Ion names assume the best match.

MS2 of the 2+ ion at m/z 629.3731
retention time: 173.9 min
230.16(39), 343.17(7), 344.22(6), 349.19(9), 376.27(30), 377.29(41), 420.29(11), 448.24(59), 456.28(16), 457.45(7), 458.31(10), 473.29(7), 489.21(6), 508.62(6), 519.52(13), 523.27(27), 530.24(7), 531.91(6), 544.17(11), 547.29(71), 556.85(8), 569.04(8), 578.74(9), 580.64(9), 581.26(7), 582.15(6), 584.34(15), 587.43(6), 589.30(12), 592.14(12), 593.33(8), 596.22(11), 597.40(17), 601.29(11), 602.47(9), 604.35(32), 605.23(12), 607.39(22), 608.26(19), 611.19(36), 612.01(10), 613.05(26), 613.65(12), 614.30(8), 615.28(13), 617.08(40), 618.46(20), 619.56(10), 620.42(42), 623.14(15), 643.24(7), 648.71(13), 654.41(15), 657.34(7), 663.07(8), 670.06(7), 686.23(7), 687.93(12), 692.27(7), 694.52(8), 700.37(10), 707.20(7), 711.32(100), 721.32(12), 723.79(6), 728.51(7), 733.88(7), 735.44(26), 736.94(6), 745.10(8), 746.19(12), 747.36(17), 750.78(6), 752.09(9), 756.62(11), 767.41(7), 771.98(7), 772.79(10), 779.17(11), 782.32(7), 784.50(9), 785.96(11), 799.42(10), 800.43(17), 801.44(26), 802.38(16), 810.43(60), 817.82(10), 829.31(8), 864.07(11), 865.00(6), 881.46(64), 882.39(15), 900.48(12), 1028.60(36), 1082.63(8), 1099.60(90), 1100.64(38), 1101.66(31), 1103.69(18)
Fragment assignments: y1 +K(+229.16) (376.27), y2 +F (523.27), y3 +M (654.41), y4 +G (711.32), y5 +V (810.43), y6 +A (881.46), b1 +(+229.16)-F (377.29), b2 +A (448.24), b3 +V (547.29), b4 +G (604.35), b5 +M (735.44), b3-NH3 (530.24), a1 (349.19), a2 (420.29), precursor-H2O++ (620.42), b4 isotope (605.23)
Plausible peptides:
1) (+229.16)-FAVGMFK(+229.16) | high
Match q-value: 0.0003 | Source protein: Very long-chain specific acyl-CoA dehydrogenase, mitochondrial (Acadvl, P45953) | Position in protein: 73-79 | Observed mass: 1256.732 Da | Order not fixed by the main ion series: none

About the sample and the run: This sample is of Rattus norvegicus origin. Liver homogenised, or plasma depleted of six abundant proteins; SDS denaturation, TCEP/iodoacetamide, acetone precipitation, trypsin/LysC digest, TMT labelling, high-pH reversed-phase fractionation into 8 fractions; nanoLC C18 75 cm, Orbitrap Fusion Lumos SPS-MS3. Recorded for this sample: strain: Han Wistar (RjHan:WI); time: 12 weeks on diet; diet: CDAA and CSAA animals mixed in one TMT plex. Digested with trypsin. Spectra from Orbitrap Fusion Lumos, fragmentation method CID. Fragment tolerance: 0.5 m/z.